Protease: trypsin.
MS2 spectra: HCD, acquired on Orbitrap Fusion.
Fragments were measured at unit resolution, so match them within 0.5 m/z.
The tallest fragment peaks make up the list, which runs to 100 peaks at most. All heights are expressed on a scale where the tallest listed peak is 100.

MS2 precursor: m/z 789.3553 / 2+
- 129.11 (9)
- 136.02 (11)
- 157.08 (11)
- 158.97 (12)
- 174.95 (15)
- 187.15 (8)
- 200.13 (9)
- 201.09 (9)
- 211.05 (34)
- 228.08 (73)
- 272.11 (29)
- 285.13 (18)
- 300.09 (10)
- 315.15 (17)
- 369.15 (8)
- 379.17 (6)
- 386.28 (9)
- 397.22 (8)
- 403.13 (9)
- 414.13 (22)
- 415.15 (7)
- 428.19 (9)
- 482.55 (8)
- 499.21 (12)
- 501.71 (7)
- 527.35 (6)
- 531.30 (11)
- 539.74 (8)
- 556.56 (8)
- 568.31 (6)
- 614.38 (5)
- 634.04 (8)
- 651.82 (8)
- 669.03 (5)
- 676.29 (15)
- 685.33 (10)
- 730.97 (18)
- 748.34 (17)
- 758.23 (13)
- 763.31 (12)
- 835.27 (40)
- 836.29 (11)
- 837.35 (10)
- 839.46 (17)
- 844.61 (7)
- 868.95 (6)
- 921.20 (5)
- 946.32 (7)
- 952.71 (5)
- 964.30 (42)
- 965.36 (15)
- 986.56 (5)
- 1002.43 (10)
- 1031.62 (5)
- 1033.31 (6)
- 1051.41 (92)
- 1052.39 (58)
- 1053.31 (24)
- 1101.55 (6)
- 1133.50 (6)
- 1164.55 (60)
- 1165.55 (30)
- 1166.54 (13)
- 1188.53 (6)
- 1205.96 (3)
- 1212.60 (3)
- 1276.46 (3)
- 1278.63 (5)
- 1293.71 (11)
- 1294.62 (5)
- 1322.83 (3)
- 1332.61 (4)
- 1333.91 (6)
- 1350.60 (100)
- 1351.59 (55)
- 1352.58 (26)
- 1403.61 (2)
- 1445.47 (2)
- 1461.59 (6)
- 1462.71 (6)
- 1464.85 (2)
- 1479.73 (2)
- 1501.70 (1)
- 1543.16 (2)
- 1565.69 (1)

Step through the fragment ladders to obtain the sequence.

The precursor ion at m/z 789.3553 carries charge 2+, so its neutral mass is 1576.696 Da.

From a start of water plus a proton (19.018), the y ions read from the C-terminal end:
y1 174.95: +155.93 = R
y2 272.11: +97.16 = P
y3 403.13: +131.02 = M
y ion 531.30: +128.17 = a gap that could be K/Q, or A + G
y ion 748.34: +217.04 = a gap that could be C + N
y ion 835.27: +86.93 = S
y ion 964.30: +129.03 = E
y ion 1051.41: +87.11 = S
y ion 1164.55: +113.14 = L/I
y ion 1350.60: +186.05 = a gap that could be W, or A + D, or E + G, or S + V
What is left from the last y ion to MH+: 227.10 = a gap that could be A + R, or K/Q + V, or L/I + N

For the b series, read from the N-terminus and start from a proton (1.007):
b2 228.08: +227.07 = a gap that could be A + R, or K/Q + V, or L/I + N
b3 285.13: +57.05 = G
b4 414.13: +129.00 = E
b5 527.35: +113.22 = L/I
b6 614.38: +87.03 = S
b ion 1403.61: +789.23 = an open gap
The gap from the last b ion to the whole peptide (MH+, less water) is 156.08, which corresponds to R

Sequence with mass gaps: (227.07 Da)GELSES(217.04 Da)(128.17 Da)MPR. Mass does not tell L from I, so L stands for either.

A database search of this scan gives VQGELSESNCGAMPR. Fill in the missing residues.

VQ weighs 227.127, for the gap of 227.07.
NC weighs 217.052, for the gap of 217.04.
GA weighs 128.059, for the gap of 128.17.
The whole peptide comes to 1576.697 Da, against 1576.696 measured.

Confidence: 0.99
Ions assigned: 1350.60 y13, 1051.41 y10, 228.08 b2, 1164.55 y11, 1052.39 y10 M+1, 1351.59 y13 M+1, 964.30 y9, 835.27 y8, 211.05 b2-NH3, 1165.55 y11 M+1, 272.11 y2, 414.13 b4, 285.13 b3, 730.97 y14-H2O²⁺, 748.34 y7, 965.36 y9 M+1, 174.95 y1, 499.21 a5, 157.08 y1-H2O, 531.30 y5, 836.29 y8 M+1, 403.13 y3, 200.13 a2, 397.22 b4-NH3, 415.15 b4 M+1, 946.32 y9-H2O, 1033.31 y10-H2O, 1462.71 y14-NH3 M+1, 527.35 b5, 1461.59 y14-NH3, 614.38 b6, 1332.61 y13-H2O, 1276.46 y12-NH3, 1403.61 b14